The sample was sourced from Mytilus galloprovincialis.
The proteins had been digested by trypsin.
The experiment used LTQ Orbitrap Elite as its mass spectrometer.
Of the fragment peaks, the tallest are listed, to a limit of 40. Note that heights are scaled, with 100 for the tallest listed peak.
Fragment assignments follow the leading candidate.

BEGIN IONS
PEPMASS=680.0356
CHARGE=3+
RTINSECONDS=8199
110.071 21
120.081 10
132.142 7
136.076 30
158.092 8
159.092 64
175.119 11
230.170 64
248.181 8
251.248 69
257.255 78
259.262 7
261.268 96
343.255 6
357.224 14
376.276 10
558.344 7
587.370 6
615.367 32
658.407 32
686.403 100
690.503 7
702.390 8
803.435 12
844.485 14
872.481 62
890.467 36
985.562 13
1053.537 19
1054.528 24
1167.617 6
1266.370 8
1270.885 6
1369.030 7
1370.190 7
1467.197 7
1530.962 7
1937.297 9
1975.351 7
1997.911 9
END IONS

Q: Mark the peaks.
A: {"y1 +R": 175.119, "y7": 702.390, "y8 +T": 803.435, "y9 +S": 890.467, "y10 +Y": 1053.537, "b4": 558.344, "b5 +G": 615.367, "b6 +A": 686.403, "b7 +W": 872.481, "b8 +I": 985.562, "y1-NH3": 158.092, "y3-H2O": 357.224, "a5": 587.370, "a6": 658.407, "a7": 844.485, "immonium Y": 136.076, "immonium W": 159.092, "cleaved tag": 230.170}

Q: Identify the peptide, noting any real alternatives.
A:
#1 [TMT6plex]-TVAGGAWIYSTNAAATVR (0.99)

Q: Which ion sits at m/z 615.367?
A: The peak at m/z 615.367 is the ion b5, which here means the first 5 residues (TVAGG), charge 1+.

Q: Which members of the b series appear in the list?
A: b4, b5, b6, b7 and b8.

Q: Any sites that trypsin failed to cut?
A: Missed cleavages: none.